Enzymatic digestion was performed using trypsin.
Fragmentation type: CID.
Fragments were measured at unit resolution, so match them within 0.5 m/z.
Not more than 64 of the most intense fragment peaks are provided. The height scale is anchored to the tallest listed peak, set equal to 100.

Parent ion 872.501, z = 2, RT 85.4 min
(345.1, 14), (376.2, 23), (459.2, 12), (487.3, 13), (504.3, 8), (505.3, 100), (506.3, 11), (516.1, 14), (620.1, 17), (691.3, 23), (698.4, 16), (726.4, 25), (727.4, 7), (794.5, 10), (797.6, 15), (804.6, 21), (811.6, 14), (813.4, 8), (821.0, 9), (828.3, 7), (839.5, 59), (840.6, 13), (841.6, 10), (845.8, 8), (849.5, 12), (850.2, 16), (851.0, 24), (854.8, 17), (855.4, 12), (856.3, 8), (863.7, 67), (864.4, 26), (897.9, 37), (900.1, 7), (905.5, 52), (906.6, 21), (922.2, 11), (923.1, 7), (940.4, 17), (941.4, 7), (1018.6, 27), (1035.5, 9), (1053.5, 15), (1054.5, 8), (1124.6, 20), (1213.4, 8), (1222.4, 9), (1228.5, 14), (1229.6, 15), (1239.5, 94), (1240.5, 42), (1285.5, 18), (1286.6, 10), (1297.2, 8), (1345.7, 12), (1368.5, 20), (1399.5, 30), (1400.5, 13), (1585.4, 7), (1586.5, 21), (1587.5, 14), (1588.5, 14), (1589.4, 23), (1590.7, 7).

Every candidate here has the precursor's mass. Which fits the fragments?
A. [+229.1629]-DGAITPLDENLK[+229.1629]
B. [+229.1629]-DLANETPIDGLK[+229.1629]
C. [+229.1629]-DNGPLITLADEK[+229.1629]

The peptide is [+229.1629]-DNGPLITLADEK[+229.1629] (C). Compare the matched b and y ions: 5 for A, 5 for B and 20 for C.

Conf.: 99%
Fragment ions:
376.2,y(1)
505.3,y(2)
620.1,y(3)
691.3,y(4)
804.6,y(5)
905.5,y(6)
1018.6,y(7)
1228.5,y(9)
1285.5,y(10)
1399.5,y(11)
345.1,b(1)
459.2,b(2)
516.1,b(3)
726.4,b(5)
839.5,b(6)
940.4,b(7)
1053.5,b(8)
1124.6,b(9)
1239.5,b(10)
1368.5,b(11)
487.3,y(2)-H2O
1035.5,b(8)-H2O
698.4,a(5)
863.7,p-H2O++
506.3,y(2) isotope
727.4,b(5) isotope
840.6,b(6) isotope
906.6,y(6) isotope
941.4,b(7) isotope
1054.5,b(8) isotope
1240.5,b(10) isotope
1286.6,y(10) isotope
1400.5,y(11) isotope